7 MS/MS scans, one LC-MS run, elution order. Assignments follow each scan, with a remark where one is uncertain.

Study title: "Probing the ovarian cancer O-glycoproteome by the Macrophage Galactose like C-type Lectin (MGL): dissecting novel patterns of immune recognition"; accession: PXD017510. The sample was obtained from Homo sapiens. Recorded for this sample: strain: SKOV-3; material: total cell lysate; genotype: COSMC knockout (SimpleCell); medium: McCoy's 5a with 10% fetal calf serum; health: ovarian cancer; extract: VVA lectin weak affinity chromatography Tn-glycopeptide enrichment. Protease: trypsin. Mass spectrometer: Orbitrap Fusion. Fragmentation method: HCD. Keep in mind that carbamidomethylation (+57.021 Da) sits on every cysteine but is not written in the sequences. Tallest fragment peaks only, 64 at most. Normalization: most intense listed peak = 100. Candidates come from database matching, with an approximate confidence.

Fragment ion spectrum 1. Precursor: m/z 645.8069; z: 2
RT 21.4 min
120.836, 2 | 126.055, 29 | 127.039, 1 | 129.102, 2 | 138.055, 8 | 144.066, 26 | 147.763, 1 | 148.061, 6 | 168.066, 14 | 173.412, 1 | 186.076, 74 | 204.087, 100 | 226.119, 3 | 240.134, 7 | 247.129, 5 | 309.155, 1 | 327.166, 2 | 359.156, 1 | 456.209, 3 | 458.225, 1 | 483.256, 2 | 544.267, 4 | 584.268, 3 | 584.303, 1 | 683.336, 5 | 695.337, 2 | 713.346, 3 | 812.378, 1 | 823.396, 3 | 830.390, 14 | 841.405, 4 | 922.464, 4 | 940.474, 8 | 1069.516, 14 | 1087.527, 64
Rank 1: EKPQT[+203.0794]EQVE (0.90)
Matched intensity: 88% | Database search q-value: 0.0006 | Source protein: Protein-tyrosine sulfotransferase 1 (TPST1, O60507)
Ions assigned:
m/z 204.087: HexNAc oxonium
m/z 186.076: HexNAc-H2O oxonium
m/z 1087.527: Y0
m/z 144.066: HexNAc fragment oxonium
m/z 830.390: y7
m/z 168.066: HexNAc-2H2O oxonium
m/z 138.055: HexNAc fragment oxonium
m/z 940.474: b8
m/z 240.134: b2-H2O
m/z 148.061: y1
m/z 683.336: int(PQTEQV)
m/z 247.129: y2
m/z 544.267: Y0++
m/z 922.464: b8-H2O
m/z 841.405: b7
m/z 584.268: int(PQTEQ)
m/z 823.396: b7-H2O
m/z 226.119: int(PQ)
m/z 713.346: b6
m/z 456.209: int(PQTE)
m/z 327.166: int(PQT)
m/z 483.256: b4
m/z 695.337: b6-H2O
m/z 812.378: y7-H2O
m/z 584.303: b5
m/z 309.155: int(PQT-H2O)
m/z 458.225: int(TEQV)
m/z 359.156: int(QTE)

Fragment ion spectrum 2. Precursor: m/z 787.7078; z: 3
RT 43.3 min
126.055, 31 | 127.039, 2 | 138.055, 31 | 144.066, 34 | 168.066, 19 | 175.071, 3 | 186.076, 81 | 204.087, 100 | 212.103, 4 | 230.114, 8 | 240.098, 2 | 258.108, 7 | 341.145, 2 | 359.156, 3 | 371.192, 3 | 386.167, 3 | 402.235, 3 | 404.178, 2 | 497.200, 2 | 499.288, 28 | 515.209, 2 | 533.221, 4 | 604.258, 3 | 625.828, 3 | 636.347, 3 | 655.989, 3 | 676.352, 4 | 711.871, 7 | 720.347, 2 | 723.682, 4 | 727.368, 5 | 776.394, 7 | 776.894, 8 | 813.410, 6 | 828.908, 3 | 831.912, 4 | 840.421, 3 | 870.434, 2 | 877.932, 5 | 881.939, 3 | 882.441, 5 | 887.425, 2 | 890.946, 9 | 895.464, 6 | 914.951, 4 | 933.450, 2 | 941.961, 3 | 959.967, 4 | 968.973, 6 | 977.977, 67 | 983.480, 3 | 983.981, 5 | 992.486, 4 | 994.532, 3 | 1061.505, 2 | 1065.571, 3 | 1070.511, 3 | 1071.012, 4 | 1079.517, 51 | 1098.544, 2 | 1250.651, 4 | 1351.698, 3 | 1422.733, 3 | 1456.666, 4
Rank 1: SSTQEATGQAVSTAHPPTGK plus O-linked sugar of composition HexNAc2 (+406.159 Da), site not determined (0.90)
Ions assigned:
m/z 204.087: HexNAc oxonium
m/z 186.076: HexNAc-H2O oxonium
m/z 977.977: Y0++
m/z 1079.517: Y1++
m/z 144.066: HexNAc fragment oxonium
m/z 138.055: HexNAc fragment oxonium
m/z 499.288: y5
m/z 168.066: HexNAc-2H2O oxonium
m/z 890.946: y18++
m/z 776.894: y16++ 13C
m/z 230.114: int(TQ)
m/z 711.871: y15++
m/z 776.394: y16++
m/z 258.108: b3-H2O
m/z 895.464: y9
m/z 882.441: y18-H2O++ 13C
m/z 676.352: y14++
m/z 533.221: b5
m/z 831.912: y17-NH3++
m/z 212.103: int(TQ-H2O)
m/z 1456.666: b15
m/z 1250.651: y13
m/z 840.421: y17++
m/z 625.828: y13++
m/z 1065.571: y11
m/z 881.939: y18-H2O++
m/z 175.071: b2
m/z 604.258: b6
m/z 402.235: y4
m/z 636.347: y6
m/z 1422.733: y15
m/z 386.167: b4-H2O
m/z 359.156: int(TQE)
m/z 1351.698: y14
m/z 994.532: y10
m/z 515.209: b5-H2O
m/z 404.178: b4
m/z 341.145: int(TQE-H2O)

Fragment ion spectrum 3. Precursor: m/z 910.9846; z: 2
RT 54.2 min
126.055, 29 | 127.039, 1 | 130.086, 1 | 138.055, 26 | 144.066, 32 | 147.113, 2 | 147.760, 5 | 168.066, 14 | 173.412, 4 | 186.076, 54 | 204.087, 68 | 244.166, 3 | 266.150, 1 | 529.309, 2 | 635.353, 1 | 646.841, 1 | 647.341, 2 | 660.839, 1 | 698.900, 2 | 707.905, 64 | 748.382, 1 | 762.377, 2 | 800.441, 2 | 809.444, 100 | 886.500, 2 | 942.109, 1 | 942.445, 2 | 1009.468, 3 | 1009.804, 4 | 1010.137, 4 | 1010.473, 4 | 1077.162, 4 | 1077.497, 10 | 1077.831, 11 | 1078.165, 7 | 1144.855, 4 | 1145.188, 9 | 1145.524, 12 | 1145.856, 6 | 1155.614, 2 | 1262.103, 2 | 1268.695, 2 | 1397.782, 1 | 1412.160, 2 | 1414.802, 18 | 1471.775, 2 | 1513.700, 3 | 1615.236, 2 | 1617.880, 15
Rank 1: no peptide assigned

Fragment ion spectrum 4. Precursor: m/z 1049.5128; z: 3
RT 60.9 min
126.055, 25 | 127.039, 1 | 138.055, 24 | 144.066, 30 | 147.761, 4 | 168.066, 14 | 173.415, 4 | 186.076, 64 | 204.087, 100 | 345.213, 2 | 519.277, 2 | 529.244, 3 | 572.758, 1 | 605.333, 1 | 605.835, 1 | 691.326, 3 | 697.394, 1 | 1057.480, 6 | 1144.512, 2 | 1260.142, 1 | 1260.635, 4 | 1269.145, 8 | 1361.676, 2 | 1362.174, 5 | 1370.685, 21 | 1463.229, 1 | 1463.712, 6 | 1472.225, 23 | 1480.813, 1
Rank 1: unknown

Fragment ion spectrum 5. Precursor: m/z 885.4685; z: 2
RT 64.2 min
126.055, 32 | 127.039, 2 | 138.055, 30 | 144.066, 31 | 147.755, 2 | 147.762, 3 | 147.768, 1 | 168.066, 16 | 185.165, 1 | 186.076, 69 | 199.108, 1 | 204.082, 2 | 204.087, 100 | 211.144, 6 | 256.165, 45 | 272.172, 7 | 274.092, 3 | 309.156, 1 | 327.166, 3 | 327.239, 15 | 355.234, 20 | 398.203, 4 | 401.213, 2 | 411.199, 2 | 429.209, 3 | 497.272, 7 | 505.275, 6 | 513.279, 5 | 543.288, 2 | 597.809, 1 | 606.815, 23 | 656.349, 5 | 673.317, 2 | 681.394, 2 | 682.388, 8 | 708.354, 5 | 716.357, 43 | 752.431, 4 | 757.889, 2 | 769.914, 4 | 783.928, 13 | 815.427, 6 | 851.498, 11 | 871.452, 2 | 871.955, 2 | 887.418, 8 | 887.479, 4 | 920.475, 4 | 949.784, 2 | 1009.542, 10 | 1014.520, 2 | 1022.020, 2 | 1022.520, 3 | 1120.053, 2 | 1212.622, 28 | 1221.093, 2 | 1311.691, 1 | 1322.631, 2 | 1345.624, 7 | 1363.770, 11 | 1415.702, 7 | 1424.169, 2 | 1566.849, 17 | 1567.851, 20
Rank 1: AALVPTQAVPGSPR with O-linked sugar of composition HexNAc2 (+406.159 Da); the site is not settled (0.90)
Ions assigned:
m/z 204.087: HexNAc oxonium
m/z 186.076: HexNAc-H2O oxonium
m/z 256.165: b3
m/z 144.066: HexNAc fragment oxonium
m/z 138.055: HexNAc fragment oxonium
m/z 355.234: b4
m/z 1567.851: Y1 13C
m/z 1566.849: Y1
m/z 168.066: HexNAc-2H2O oxonium
m/z 327.239: a4
m/z 783.928: Y1++
m/z 851.498: b9
m/z 1363.770: Y0
m/z 1009.542: y10
m/z 682.388: Y0++
m/z 497.272: int(PTQAV)
m/z 272.172: y2
m/z 505.275: y10++
m/z 513.279: y5
m/z 752.431: b8
m/z 398.203: int(PTQA)
m/z 327.166: int(PTQ)
m/z 681.394: b7
m/z 199.108: int(PT)
m/z 309.156: int(PTQ-H2O)

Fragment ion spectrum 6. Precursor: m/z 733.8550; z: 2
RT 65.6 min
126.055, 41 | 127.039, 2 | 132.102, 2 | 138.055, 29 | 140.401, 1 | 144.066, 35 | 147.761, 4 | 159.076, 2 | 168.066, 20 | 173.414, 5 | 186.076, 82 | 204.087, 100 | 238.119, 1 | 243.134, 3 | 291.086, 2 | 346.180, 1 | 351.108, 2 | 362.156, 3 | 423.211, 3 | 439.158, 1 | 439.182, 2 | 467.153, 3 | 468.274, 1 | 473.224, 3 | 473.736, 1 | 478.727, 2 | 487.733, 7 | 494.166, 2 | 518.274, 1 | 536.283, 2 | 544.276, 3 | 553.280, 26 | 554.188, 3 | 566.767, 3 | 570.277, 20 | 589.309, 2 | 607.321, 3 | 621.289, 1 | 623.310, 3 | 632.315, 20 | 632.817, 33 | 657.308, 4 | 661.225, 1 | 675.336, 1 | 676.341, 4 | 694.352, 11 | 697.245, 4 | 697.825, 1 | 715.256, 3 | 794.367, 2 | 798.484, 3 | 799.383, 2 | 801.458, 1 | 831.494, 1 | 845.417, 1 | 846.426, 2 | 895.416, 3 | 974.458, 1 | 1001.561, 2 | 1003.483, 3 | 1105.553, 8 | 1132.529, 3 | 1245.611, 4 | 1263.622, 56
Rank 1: ASPLTHSPPDEL plus O-linked sugar of composition HexNAc1 (+203.079 Da), site not determined (0.90)
Ions assigned:
m/z 204.087: HexNAc oxonium
m/z 186.076: HexNAc-H2O oxonium
m/z 1263.622: Y0
m/z 144.066: HexNAc fragment oxonium
m/z 138.055: HexNAc fragment oxonium
m/z 553.280: y10++
m/z 632.315: Y0++
m/z 570.277: y5
m/z 168.066: HexNAc-2H2O oxonium
m/z 694.352: b7
m/z 1105.553: y10
m/z 657.308: y6
m/z 676.341: b7-H2O
m/z 544.276: y10-H2O++
m/z 243.134: y2-H2O
m/z 566.767: b11++
m/z 1003.483: b10
m/z 473.224: y4
m/z 607.321: b6
m/z 895.416: y8
m/z 1132.529: b11
m/z 159.076: b2
m/z 536.283: int(PLTHS)
m/z 794.367: y7
m/z 589.309: b6-H2O
m/z 132.102: y1
m/z 439.182: int(PPDE)
m/z 238.119: b3-H2O

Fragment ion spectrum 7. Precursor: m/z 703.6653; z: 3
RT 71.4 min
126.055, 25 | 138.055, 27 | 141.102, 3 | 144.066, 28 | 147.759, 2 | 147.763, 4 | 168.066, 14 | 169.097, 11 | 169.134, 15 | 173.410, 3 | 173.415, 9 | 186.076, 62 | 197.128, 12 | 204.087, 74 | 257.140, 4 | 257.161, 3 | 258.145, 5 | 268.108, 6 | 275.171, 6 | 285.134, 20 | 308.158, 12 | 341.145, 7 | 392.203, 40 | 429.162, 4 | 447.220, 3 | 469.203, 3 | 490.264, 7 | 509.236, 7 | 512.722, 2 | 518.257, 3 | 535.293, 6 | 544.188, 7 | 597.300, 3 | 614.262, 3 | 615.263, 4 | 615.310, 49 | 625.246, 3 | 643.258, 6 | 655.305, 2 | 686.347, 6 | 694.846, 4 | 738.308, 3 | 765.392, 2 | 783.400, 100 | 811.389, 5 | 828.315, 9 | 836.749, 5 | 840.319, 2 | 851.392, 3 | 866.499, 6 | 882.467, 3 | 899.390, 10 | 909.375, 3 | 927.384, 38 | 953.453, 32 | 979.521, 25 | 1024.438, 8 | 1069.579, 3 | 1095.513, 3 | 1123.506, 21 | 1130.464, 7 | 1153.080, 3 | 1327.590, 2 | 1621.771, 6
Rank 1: FHPDT[+203.0794]DDVPVPAPAGDQK (0.90)
Matched intensity: 87% | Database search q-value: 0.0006 | Source protein: Nucleobindin-1 (NUCB1, Q02818)
Ions assigned:
m/z 783.400: y8
m/z 204.087: HexNAc oxonium
m/z 186.076: HexNAc-H2O oxonium
m/z 615.310: y6
m/z 392.203: y8++
m/z 927.384: b8
m/z 953.453: Y0++
m/z 144.066: HexNAc fragment oxonium
m/z 138.055: HexNAc fragment oxonium
m/z 979.521: y10
m/z 1123.506: b10
m/z 285.134: b2
m/z 169.134: int(VP-CO)
m/z 168.066: HexNAc-2H2O oxonium
m/z 308.158: y6++
m/z 197.128: int(VP)
m/z 169.097: int(PA)
m/z 899.390: a8
m/z 828.315: b7
m/z 1024.438: b9
m/z 509.236: int(PAPAGD)
m/z 490.264: y10++
m/z 341.145: int(PAGD)
m/z 544.188: int(PDTDD)
m/z 643.258: int(PDTDDV)
m/z 686.347: y7
m/z 1621.771: y16
m/z 275.171: y2
m/z 258.145: y2-NH3
m/z 811.389: y16++
m/z 257.140: a2
m/z 429.162: int(PDTD)
m/z 447.220: y4
m/z 141.102: int(PA-CO)
m/z 257.161: y2-H2O
m/z 909.375: b8-H2O
m/z 882.467: y9
m/z 1095.513: a10
m/z 597.300: y6-H2O
m/z 518.257: y5
m/z 469.203: int(PAGDQ)
m/z 765.392: y8-H2O
m/z 512.722: b9++